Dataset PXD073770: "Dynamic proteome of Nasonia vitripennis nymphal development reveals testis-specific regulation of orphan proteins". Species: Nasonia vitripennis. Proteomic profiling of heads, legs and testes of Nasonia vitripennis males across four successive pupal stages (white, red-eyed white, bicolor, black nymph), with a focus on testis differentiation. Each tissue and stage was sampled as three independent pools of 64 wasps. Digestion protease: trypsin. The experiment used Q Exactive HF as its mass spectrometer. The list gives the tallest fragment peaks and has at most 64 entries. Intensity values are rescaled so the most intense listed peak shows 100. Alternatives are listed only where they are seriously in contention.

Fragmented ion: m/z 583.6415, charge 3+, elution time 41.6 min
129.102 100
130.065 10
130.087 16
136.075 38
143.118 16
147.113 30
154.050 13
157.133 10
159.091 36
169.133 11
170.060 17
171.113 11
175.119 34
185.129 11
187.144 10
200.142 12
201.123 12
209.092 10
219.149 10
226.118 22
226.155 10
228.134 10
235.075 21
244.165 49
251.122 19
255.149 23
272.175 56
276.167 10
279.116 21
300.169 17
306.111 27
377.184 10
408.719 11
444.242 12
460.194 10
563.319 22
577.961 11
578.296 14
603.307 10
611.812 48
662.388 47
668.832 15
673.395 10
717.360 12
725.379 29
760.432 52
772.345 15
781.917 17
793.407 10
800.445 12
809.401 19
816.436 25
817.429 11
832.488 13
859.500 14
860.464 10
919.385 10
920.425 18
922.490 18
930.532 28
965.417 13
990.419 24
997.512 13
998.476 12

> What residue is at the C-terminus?
K, lysine.

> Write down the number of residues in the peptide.
15 residues.

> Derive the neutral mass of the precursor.
Neutral mass: 1747.903 Da; formula: (m/z − 1.00728) × 3.

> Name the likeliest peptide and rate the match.
WLLNPQHDDKGLGQK - very high

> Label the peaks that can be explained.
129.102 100 y1-18
130.065 10 n/a
130.087 16 y1-17
136.075 38 n/a
143.118 16 n/a
147.113 30 y1
154.050 13 n/a
157.133 10 n/a
159.091 36 Imm-W
169.133 11 n/a
170.060 17 n/a
171.113 11 n/a
175.119 34 n/a
185.129 11 n/a
187.144 10 n/a
200.142 12 n/a
201.123 12 n/a
209.092 10 n/a
219.149 10 n/a
226.118 22 n/a
226.155 10 n/a
228.134 10 internal GLG
235.075 21 n/a
244.165 49 n/a
251.122 19 n/a
255.149 23 n/a
272.175 56 a2
276.167 10 n/a
279.116 21 n/a
300.169 17 b2
306.111 27 n/a
377.184 10 n/a
408.719 11 n/a
444.242 12 n/a
460.194 10 n/a
563.319 22 n/a
577.961 11 prec-17^3+
578.296 14 prec-17^3+ 13C
603.307 10 y11-17^2+
611.812 48 y11^2+
662.388 47 n/a
668.832 15 y12^2+
673.395 10 n/a
717.360 12 n/a
725.379 29 y13^2+
760.432 52 n/a
772.345 15 n/a
781.917 17 y14^2+
793.407 10 b14-17^2+
800.445 12 n/a
809.401 19 n/a
816.436 25 n/a
817.429 11 n/a
832.488 13 n/a
859.500 14 n/a
860.464 10 y8
919.385 10 n/a
920.425 18 n/a
922.490 18 n/a
930.532 28 n/a
965.417 13 n/a
990.419 24 n/a
997.512 13 y9
998.476 12 n/a

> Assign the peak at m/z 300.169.
That's b2 at m/z 300.169, in other words the first 2 residues (WL), charge 1+.